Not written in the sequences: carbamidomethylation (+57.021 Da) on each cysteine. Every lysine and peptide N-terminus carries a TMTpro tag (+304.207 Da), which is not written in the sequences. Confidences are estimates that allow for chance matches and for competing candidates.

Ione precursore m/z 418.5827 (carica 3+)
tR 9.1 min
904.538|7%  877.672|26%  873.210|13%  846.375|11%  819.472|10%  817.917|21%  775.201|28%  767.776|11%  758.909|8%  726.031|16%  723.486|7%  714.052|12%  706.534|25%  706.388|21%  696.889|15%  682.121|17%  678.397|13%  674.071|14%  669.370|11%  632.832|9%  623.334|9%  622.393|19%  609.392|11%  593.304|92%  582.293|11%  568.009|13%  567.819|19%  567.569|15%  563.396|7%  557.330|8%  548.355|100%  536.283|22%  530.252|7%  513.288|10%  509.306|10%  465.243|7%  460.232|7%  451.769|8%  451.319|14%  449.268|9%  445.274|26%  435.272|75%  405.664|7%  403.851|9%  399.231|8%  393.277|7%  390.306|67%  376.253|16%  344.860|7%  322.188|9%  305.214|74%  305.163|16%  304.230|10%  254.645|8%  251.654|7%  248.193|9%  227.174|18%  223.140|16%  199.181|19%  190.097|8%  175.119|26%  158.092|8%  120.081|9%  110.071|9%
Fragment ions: 175.12 -> y1, 322.19 -> y2, 435.27 -> y3, 548.36 -> y4, 376.25 -> b1, 536.28 -> b2, 593.30 -> b3, 706.39 -> b4, 819.47 -> b5, 158.09 -> y1-NH3, 305.16 -> y2-NH3, 678.40 -> a4, 120.08 -> Imm-F, 305.21 -> whole tag
Potential peptides:
1) ACGLIIFR (confidence 0.99)
PTMs: only the fixed ones
Chemical formula: C51[13C]7H97N13[15N]2O13S
Calculated mass: 1252.7287 Da
Precursor mass error: -1.9 ppm
Matched intensity: 42%
Bonds covered: 7 of 7
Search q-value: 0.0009
Source protein: Bis(5'-nucleosyl)-tetraphosphatase [asymmetrical] (NUDT2, P50583)
Location: 5-12
Neutral mass: 1252.726 Da
Residues the ladder does not order: none

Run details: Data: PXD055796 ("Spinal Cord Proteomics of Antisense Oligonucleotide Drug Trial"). Material from Homo sapiens was analysed. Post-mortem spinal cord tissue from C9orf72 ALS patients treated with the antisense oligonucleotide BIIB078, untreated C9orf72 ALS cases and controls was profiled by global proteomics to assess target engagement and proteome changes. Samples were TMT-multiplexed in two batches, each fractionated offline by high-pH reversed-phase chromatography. Conditions of this sample: run type: fraction series; material: spinal cord tissue; extract: high-pH reversed-phase peptide fraction; fraction: 23. The peptides result from digestion with trypsin. Tandem mass spectra were obtained on Orbitrap Astral by means of HCD fragmentation.